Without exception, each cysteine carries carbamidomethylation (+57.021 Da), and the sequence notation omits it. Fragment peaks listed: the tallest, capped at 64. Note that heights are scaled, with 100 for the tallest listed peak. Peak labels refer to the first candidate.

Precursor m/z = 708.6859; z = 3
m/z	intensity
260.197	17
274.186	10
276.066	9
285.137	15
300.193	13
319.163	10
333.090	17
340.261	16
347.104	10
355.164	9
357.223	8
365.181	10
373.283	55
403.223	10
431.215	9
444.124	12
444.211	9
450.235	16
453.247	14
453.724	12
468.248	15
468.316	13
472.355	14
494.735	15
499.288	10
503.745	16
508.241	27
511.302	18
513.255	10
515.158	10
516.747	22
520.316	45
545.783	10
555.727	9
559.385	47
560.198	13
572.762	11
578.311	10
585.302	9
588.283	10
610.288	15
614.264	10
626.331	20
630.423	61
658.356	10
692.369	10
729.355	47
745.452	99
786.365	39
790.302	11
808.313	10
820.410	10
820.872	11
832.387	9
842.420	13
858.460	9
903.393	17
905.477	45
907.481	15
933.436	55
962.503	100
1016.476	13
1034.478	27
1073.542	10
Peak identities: 260.197 (y2), 373.283 (y3), 472.355 (y4), 559.385 (y5), 630.423 (y6), 745.452 (y7), 905.477 (y8), 453.247 (y8²⁺), 962.503 (y9), 545.783 (y10²⁺), 511.302 (b4), 626.331 (b5), 786.365 (b6), 933.436 (b7), 1034.478 (b8), 610.288 (b10²⁺), 1073.542 (y10-NH3), 1016.476 (b8-H2O), 572.762 (b9-H2O²⁺), 276.066 (int DC), 285.137 (int FH), 300.193 (int SVL), 333.090 (int GCD), 347.104 (int CDA), 560.198 (int FHDC)
Possible identities:
- ILFHDCFTQGCDASVLIK	0.99
PTMs: only the fixed ones | Chemical formula: C94H146N24O28S2 | Monoisotopic mass: 2123.0180 Da | Explained intensity: 58% | Bonds covered: 13 of 17 | Observed mass: 2123.036 Da | Residues the ladder does not order: I1-H4, I17-K18

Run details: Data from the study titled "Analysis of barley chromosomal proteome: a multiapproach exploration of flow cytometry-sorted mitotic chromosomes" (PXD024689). Organism: Hordeum vulgare. Sample conditions: strain: Morex. Proteolytic enzyme: trypsin. The mass spectrometer was maXis.